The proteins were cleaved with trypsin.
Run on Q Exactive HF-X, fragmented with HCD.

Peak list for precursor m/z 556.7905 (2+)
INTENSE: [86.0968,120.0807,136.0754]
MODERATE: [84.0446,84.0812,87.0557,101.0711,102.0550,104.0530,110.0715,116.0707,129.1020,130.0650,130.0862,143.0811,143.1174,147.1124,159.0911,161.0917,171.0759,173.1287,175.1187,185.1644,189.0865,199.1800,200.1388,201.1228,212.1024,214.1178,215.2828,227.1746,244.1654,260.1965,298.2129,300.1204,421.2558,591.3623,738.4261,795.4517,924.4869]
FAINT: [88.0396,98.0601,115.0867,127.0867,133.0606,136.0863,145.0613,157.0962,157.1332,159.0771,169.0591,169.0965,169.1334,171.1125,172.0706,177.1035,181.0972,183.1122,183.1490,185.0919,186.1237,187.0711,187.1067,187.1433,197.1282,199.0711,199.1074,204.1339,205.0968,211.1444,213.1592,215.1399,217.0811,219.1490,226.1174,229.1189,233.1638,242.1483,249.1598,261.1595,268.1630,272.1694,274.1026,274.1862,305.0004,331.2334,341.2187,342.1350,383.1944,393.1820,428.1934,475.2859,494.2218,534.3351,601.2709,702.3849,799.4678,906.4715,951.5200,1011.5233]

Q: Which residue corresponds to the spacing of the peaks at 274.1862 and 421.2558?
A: Measured gap 147.0696 versus residue mass 147.0684: a match to phenylalanine (F).

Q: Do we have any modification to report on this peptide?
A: No.

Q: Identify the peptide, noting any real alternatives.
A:
- TSEGFGIFVR, probability 99%

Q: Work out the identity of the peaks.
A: y1 at 175.1187; y2 at 274.1862; y3 at 421.2558; y4 at 534.3351; y5 at 591.3623; y6 at 738.4261; y7 at 795.4517; y8 at 924.4869; y9 at 1011.5233; b2 at 189.0865; y8-H2O at 906.4715; b2-H2O at 171.0759; b3-H2O at 300.1204; a2 at 161.0917; internal SEG at 274.1026; immonium E-H2O at 84.0446; immonium L/I at 86.0968; immonium E at 102.0550; immonium F at 120.0807

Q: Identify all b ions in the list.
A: b2.

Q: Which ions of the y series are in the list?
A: y1, y2, y3, y4, y5, y6, y7, y8 and y9.

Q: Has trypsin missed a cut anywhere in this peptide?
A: No missed sites.

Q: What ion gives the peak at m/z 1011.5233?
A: The peak at m/z 1011.5233 comes from y9, that is, the last 9 residues (SEGFGIFVR), charge 1+.